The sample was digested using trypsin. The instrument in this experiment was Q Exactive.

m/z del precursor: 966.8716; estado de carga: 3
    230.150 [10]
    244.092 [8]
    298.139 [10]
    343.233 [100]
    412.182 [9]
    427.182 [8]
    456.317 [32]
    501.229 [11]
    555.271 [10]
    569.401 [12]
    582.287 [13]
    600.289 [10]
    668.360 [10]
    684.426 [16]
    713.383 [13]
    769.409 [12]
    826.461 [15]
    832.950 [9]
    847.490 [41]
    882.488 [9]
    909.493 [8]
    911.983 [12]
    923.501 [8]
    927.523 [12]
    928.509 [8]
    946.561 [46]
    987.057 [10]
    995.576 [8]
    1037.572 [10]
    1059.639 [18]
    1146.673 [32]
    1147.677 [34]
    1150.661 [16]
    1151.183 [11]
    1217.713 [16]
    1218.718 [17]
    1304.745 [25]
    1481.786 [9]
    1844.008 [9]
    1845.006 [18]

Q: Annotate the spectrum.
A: 230.150 = int TK, 244.092 = int DQ, 298.139 = int PEA, 343.233 = y3, 427.182 = int PEAE, 456.317 = y4, 501.229 = b5, 569.401 = y5, 582.287 = b6-18, 600.289 = b6, 668.360 = b13-17^2, 684.426 = y6, 713.383 = b7, 826.461 = b8, 832.950 = b16-17^2, 847.490 = y7, 909.493 = b9-18, 911.983 = b18-17^2, 927.523 = b9, 946.561 = y8, 1059.639 = y9, 1146.673 = y10, 1147.677 = y10 13C, 1217.713 = y11, 1218.718 = y11 13C, 1304.745 = y12, 1481.786 = b14, 1844.008 = y17, 1845.006 = y17 13C

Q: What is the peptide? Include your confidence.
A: AVDQSVLLTKPEAELSASLVYDLLPVK (prob. 99%)